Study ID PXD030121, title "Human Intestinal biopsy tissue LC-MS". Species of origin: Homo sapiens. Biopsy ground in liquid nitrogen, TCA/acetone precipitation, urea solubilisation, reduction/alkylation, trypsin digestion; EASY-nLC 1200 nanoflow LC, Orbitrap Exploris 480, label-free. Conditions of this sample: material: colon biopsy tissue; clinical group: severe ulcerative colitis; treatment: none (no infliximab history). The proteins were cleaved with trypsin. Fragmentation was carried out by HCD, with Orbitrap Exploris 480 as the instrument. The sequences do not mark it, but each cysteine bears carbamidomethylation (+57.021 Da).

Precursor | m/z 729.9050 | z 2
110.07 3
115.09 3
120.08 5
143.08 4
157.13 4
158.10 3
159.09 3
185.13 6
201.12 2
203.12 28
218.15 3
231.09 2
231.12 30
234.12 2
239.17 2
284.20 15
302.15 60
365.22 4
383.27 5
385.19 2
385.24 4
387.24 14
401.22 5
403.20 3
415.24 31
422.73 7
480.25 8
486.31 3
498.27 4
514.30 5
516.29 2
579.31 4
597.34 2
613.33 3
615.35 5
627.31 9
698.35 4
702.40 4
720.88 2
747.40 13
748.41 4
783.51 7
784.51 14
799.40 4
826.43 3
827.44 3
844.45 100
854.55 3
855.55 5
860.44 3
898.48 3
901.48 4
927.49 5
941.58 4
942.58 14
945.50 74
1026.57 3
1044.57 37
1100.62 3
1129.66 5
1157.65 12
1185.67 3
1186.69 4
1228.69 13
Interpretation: MVALVTPPAVFDAK, 0.98
Mods: none
Formula: C68H111N15O18S
Theoretical neutral mass: 1457.7952 Da
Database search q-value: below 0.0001
Cleavage: one end was not made by the enzyme
Residues whose order the peaks leave open: M1-V2, P8-A9, F11-D12, A13-K14
Marked peaks: 218.15 is y2, 480.25 is y4, 579.31 is y5, 747.40 is y7, 844.45 is y8, 422.73 is y8++, 945.50 is y9, 1044.57 is y10, 1157.65 is y11, 1228.69 is y12, 231.12 is b2, 302.15 is b3, 415.24 is b4, 514.30 is b5, 615.35 is b6, 201.12 is y2-NH3, 927.49 is y9-H2O, 1026.57 is y10-H2O, 597.34 is b6-H2O, 203.12 is a2, 387.24 is a4, 486.31 is a5, 157.13 is AL-CO internal, 185.13 is AL internal, 284.20 is VAL internal, 365.22 is PPAV internal, 383.27 is VALV internal, 385.24 is ALVT internal, 627.31 is PPAVFD internal, 120.08 is F immonium